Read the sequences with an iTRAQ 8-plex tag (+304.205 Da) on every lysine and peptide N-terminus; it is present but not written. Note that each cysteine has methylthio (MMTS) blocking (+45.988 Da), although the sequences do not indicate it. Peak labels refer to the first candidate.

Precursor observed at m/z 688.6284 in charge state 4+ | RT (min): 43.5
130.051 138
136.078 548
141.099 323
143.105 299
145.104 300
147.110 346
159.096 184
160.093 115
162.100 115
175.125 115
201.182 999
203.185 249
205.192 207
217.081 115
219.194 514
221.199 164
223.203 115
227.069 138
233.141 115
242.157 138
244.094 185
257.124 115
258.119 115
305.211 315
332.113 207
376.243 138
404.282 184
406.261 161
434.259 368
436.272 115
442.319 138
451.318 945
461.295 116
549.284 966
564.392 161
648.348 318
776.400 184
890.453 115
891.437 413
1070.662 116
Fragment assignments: 451.318 (y1 +K) | 442.319 (y2^2+ +K) | 434.259 (b1 +E) | 549.284 (b2 +D) | 648.348 (b3 +V) | 776.400 (b4 +Q) | 891.437 (b5 +D) | 406.261 (a1) | 136.078 (imm(Y)) | 305.211 (intact tag)
Peptide call: EDVQDYSEDLQEIKK
Reliability: very strong
Modified residues: only the fixed ones | Precursor mass error: +3.7 ppm | Matched intensity: 41% | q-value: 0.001 | Protein's organism: Homo sapiens | Order not fixed by the main ion series: Y6-I13

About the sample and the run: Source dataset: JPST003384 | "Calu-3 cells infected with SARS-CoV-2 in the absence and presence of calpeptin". The biological material was derived from Homo sapiens. Experimental condition: strain: Calu-3; material: cells. The peptides result from digestion with trypsin. The data come from TripleTOF 5600.